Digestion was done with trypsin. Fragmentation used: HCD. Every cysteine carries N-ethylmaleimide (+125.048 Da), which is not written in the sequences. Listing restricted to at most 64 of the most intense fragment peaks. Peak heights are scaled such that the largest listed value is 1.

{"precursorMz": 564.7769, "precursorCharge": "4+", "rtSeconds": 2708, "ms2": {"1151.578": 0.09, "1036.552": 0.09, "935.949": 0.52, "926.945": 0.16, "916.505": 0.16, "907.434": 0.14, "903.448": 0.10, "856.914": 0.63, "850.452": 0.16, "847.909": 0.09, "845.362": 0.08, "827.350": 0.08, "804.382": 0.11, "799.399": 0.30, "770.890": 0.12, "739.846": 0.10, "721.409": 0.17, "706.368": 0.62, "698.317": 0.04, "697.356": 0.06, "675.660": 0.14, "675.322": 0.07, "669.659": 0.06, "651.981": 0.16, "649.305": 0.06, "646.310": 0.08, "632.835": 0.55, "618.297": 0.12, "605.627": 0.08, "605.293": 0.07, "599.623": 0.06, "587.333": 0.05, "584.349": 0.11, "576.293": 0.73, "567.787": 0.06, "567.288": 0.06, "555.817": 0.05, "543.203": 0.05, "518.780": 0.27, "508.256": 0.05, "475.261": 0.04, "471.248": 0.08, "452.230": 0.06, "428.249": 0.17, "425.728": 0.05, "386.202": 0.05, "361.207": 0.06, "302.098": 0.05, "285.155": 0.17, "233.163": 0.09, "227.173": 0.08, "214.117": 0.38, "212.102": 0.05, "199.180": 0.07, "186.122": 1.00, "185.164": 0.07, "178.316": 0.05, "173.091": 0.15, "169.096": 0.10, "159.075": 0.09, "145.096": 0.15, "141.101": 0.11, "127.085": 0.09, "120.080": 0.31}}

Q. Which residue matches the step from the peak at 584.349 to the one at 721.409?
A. The difference is 137.060, which corresponds to histidine (H), residue mass 137.059.

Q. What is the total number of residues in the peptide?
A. 21 residues long.

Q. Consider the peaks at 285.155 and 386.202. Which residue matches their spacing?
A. Measured gap 101.047 versus residue mass 101.048: a match to threonine (T).

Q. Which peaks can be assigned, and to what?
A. {"428.249": "y4", "584.349": "y5 +R", "721.409": "y6 +H", "361.207": "y6^2", "850.452": "y7 +E", "425.728": "y7^2", "475.261": "y8^2 +V", "1036.552": "y9 +S", "518.780": "y9^2", "1151.578": "y10 +D", "576.293": "y10^2", "632.835": "y11^2 +I", "706.368": "y12^2 +F", "471.248": "y12^3", "770.890": "y13^2 +E", "799.399": "y14^2 +G", "856.914": "y15^2 +N[Deamidated]", "907.434": "y16^2 +T", "605.293": "y16^3", "935.949": "y17^2 +G", "214.117": "b2 +NV", "285.155": "b3 +A", "386.202": "b4 +T", "845.362": "b9", "567.288": "y10-18^2", "847.909": "y15-18^2", "926.945": "y17-18^2", "827.350": "b9-18", "186.122": "a2", "145.096": "int AT-28", "159.075": "int TG", "173.091": "int AT", "302.098": "int N[Deamidated]GE", "120.080": "immonium F", "567.787": "y10-18^2 iso1", "605.627": "y16^3 iso1"}

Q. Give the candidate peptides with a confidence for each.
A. {"NVATGTN[Deamidated]GEFIDSVEHRPPSK": "99%"}

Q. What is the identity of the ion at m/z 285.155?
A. The signal at m/z 285.155 is annotated b3: the first 3 residues (NVA), charge 1+.